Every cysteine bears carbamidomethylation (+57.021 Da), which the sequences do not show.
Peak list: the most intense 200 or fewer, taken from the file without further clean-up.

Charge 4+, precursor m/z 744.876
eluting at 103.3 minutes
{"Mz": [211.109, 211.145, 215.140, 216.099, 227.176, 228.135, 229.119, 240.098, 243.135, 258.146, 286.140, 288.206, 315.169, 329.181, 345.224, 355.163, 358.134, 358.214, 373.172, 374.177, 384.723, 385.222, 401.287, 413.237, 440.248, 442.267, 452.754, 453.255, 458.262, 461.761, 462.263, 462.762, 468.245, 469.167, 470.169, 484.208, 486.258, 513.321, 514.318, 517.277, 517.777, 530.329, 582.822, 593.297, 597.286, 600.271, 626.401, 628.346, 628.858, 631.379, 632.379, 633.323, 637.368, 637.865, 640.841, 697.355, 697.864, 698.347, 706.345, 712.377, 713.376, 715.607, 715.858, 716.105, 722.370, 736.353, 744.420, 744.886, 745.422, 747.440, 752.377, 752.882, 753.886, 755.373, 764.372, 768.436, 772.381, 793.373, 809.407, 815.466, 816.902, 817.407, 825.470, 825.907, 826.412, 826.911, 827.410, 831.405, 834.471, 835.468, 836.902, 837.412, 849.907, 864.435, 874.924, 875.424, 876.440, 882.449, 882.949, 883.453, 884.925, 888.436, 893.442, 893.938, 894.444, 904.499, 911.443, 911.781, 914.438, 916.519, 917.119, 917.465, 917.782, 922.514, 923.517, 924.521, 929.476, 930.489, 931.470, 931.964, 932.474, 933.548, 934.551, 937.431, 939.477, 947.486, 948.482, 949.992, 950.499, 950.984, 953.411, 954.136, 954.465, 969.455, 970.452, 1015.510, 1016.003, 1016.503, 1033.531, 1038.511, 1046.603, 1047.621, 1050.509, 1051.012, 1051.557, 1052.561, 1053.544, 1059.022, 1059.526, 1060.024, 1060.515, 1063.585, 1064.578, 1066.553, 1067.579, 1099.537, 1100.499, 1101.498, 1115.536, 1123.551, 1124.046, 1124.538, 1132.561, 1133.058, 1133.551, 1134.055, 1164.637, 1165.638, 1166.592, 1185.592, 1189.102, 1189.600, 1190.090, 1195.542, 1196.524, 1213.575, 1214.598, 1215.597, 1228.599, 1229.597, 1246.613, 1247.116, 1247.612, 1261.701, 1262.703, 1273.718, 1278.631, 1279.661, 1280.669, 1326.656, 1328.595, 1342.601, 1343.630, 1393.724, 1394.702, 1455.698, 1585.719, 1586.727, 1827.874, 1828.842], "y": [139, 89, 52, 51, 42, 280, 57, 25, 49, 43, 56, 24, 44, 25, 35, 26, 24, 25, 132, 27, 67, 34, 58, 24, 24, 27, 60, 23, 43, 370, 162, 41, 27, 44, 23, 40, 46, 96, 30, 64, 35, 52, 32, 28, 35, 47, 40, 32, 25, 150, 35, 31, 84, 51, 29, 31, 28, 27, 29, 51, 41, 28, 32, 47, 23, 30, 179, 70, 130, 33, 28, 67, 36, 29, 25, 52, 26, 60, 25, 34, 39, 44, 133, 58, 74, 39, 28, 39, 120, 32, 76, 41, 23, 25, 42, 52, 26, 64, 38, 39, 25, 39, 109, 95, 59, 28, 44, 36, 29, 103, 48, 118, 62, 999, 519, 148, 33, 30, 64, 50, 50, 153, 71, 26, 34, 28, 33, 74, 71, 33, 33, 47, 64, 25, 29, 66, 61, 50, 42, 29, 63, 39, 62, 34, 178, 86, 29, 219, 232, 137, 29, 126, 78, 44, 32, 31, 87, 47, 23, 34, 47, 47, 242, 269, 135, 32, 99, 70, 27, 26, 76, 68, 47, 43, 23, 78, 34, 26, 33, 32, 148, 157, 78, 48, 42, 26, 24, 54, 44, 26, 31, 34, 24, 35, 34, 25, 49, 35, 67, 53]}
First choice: VQSGLDLFSMLLEQNDLEPGHTELLR and a sodium ion in place of a proton (+21.982 Da), position not fixed by the fragments (probable, 90%)
From protein: FAS-associated death domain protein (FADD, Q13158); Protein's organism: Homo sapiens
What each peak is: y2 +LR = 288.206 | y3 +L = 401.287 | y4 +E = 530.329 | y5 +T = 631.379 | y6 +H = 768.436 | y6++ = 384.723 | y7 +G = 825.470 | y7++ = 413.237 | y8 +P = 922.514 | y8++ = 461.761 | y9 +E = 1051.557 | y10 +L = 1164.637 | y10++ = 582.822 | y11 +D = 1279.661 | y12 +N = 1393.724 | y12++ = 697.355 | y14++ +E(na)Q = 836.902 | y15++ +L = 893.442 | y16++ +L = 949.992 | y17++ +M = 1015.510 | y18++ +S = 1059.022 | y18+++ = 706.345 | y19++ +F = 1132.561 | y19+++ = 755.373 | y20++ +L = 1189.102 | y21++ +D = 1246.613 | y21+++ = 831.405 | y24+++ +SGL = 917.119 | b2 +VQ = 228.135 | b3 +S = 315.169 | b9 = 947.486 | b13 = 1455.698 | y8-H2O = 904.499 | y8-H2O++ = 452.754 | y9-H2O = 1033.531 | y9-H2O++ = 517.277 | y13-H2O++ = 752.377 | y13-NH3++ = 752.882 | y15-NH3++ = 884.925 | y18-NH3++ = 1050.509 | y19-H2O++ = 1123.551 | b2-NH3 = 211.109 | b4-NH3 = 355.163 | b5-NH3 = 468.245 | b9-H2O = 929.476 | LE-CO internal = 215.140 | QS internal = 216.099 | LL internal = 227.176 | LD internal = 229.119 | LE internal = 243.135 | SGL internal = 258.146 | GLD internal = 286.140 | QND internal = 358.134 | SGLD internal = 373.172 | SGLD internal isotope = 374.177 | y6++ isotope = 385.222 | y8-H2O++ isotope = 453.255 | y8++ isotope = 462.263 | y8++ 2nd isotope = 462.762 | y9-H2O++ isotope = 517.777 | y5 isotope = 632.379 | y15++ isotope = 893.938 | y15++ 2nd isotope = 894.444 | y8 isotope = 923.517 | y8 2nd isotope = 924.521 | b9 isotope = 948.482 | y16++ isotope = 950.499 | y17++ isotope = 1016.003 | y17++ 2nd isotope = 1016.503 | y18-NH3++ isotope = 1051.012 | y9 isotope = 1052.561 | y18++ isotope = 1059.526 | y18++ 2nd isotope = 1060.024 | y19-H2O++ isotope = 1124.046 | y19-H2O++ 2nd isotope = 1124.538 | y19++ isotope = 1133.058 | y19++ 2nd isotope = 1133.551 | y19++ 3rd isotope = 1134.055 | y10 isotope = 1165.638 | y20++ isotope = 1189.600 | y21++ isotope = 1247.116 | y21++ 2nd isotope = 1247.612 | y11 isotope = 1280.669

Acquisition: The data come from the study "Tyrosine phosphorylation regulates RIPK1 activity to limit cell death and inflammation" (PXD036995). The sample originates from Homo sapiens. Sample conditions: strain: HEK293T; material: cells; genotype: overexpression of Flag-tagged human RIPK1; treatment: anti-Flag pull-down of Flag-RIPK1; extract: anti-Flag immunoprecipitate, in-gel tryptic digest. The protein sample was treated with trypsin for digestion. The instrument was Orbitrap Fusion, and the fragmentation method was HCD.